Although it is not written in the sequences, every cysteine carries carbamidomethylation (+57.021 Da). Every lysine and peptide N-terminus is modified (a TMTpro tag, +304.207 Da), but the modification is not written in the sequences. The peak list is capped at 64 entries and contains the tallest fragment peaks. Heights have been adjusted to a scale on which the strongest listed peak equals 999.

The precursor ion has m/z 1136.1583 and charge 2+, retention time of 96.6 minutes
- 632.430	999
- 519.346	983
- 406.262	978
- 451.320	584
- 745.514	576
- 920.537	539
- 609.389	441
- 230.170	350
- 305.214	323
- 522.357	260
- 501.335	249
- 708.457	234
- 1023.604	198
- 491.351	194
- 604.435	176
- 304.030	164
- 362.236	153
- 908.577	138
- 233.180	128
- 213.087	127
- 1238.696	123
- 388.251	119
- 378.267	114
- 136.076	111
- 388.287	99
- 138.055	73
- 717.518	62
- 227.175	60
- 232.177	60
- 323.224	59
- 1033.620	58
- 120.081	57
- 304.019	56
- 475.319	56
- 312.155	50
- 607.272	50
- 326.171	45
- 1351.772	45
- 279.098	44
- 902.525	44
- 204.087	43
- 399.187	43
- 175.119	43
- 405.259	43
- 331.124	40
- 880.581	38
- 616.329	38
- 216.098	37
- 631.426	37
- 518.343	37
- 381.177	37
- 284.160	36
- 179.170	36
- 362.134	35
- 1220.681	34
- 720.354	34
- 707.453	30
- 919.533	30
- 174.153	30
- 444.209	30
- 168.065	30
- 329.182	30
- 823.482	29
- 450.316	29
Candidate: TIILYDTNLPDVSAK, probability 99%
Mods: only the fixed ones
Monoisotopic mass: 2270.3019 Da
Mass error: +0.1 ppm
Intensity explained: 80%
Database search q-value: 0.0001
Species: Rattus norvegicus
Measured neutral mass: 2270.302 Da
Order not fixed by the main ion series: T7-N8
Ions assigned:
- imm. Y, 136.076
- PD internal, 213.087
- TN internal, 216.098
- II internal, 227.175
- YD internal, 279.098
- whole tag, 305.214
- PDV internal, 312.155
- LPD internal, 326.171
- TNL internal, 329.182
- DTN internal, 331.124
- a1, 378.267
- PDVS internal, 399.187
- b1, 406.262
- DTNL internal, 444.209
- y1, 451.320
- a2, 491.351
- b2-H2O, 501.335
- b2, 519.346
- y2, 522.357
- a3, 604.435
- y3, 609.389
- b3, 632.430
- y4, 708.457
- a4, 717.518
- b4, 745.514
- y5, 823.482
- a5, 880.581
- y6-H2O, 902.525
- b5, 908.577
- y6, 920.537
- b6, 1023.604
- y7, 1033.620
- b8-H2O, 1220.681
- b8, 1238.696
- b9, 1351.772

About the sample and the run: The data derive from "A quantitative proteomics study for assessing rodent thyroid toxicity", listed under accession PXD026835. Origin (species): Rattus norvegicus. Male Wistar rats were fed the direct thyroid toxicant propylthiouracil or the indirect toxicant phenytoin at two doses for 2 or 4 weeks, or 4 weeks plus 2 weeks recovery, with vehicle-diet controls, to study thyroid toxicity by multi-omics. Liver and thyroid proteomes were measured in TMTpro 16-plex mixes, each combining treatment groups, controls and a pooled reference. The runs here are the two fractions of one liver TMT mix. Recorded for this sample: strain: Wistar (RjHan:WI), male; material: liver; fraction: 2. Cleavage enzyme: trypsin. Instrument and fragmentation method: Q Exactive HF, HCD.